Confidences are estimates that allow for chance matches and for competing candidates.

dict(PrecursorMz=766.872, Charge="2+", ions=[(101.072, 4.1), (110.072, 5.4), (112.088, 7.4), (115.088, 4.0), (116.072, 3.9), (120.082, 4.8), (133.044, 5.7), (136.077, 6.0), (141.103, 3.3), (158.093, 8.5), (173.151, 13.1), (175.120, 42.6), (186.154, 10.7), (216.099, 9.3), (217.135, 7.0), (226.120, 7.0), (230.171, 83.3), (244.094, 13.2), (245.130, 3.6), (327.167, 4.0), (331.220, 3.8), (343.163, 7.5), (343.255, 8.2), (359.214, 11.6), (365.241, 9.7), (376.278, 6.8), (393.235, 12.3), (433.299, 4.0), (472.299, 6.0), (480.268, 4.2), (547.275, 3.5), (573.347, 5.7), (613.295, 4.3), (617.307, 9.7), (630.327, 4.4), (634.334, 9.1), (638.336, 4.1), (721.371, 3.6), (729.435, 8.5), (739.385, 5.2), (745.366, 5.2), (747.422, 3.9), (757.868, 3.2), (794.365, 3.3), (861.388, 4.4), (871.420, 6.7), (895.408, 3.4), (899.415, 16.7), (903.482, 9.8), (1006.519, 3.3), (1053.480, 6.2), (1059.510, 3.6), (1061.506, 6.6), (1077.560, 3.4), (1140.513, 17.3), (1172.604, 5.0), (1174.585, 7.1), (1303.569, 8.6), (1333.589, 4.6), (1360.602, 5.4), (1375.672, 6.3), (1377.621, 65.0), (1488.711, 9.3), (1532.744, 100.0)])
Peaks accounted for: {"1532.744": "p", "230.171": "intact tag", "175.120": "y1", "1140.513": "y10", "899.415": "b6", "393.235": "b1", "365.241": "a1", "617.307": "y5-17", "634.334": "y5", "158.093": "y1-17", "112.088": "imm(R-17)", "871.420": "a6", "1053.480": "y9", "136.077": "imm(Y)", "133.044": "imm(C(cam))", "739.385": "b5", "120.082": "imm(F)", "480.268": "b2", "101.072": "imm(Q)", "638.336": "b4", "721.371": "b5-18", "895.408": "y7", "794.365": "y6", "757.868": "p-18^2"}
Proposed sequence: [TMT6plex]-YSGTTC[Carbamidomethyl]PFSQR - confident, 99%
Formula: C63[13C]4H102N17[15N]O21S | Backbone bonds with an ion: 6 of 10 | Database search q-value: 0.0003 | From protein: Glutathione S-transferase (sspA, Q0K6A8) | Protein positions: 5-15 | Measured neutral mass: 1531.729 Da

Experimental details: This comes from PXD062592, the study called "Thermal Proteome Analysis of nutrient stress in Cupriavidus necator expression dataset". The specimen is from Cupriavidus necator H16. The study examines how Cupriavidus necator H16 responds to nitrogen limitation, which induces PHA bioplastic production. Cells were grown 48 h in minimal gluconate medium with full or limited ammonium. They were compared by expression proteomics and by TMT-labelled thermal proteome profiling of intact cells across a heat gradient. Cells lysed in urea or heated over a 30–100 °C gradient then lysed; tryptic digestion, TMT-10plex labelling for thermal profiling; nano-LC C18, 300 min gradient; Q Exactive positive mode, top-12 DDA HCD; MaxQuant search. Recorded for this sample: strain: H16; material: cells. The protease here was trypsin. Measured on Q Exactive. Peaks come from MaxQuant's processed lists, in which most multiply charged fragments are given as 1+.